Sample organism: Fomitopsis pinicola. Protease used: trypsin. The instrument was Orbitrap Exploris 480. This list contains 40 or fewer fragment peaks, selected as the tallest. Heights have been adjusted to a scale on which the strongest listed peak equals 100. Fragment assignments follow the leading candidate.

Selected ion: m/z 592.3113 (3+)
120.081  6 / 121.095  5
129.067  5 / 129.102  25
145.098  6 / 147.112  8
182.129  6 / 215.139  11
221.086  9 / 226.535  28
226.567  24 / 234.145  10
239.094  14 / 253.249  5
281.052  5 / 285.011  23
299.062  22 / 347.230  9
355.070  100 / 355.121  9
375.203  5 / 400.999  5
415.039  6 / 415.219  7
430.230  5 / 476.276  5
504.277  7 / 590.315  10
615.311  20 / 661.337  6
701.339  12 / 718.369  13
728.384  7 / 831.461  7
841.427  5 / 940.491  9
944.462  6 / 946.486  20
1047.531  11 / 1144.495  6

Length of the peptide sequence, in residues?
16 amino acid residues.

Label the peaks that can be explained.
y1 +K: 147.112
y2 +S: 234.145
y3 +I: 347.230
y4 +E: 476.276
y5 +N: 590.315
y6 +Q: 718.369
y7 +L: 831.461
y8 +D: 946.486
y9 +T: 1047.531
b4: 430.230
b6 +GQ: 615.311
b7 +I: 728.384
b8²⁺ +T: 415.219
b9 +D: 944.462
y1-H2O: 129.102
y6-NH3: 701.339
a2: 145.098

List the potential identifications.
ATKEGQITDLQNEISK (prob. 0.99)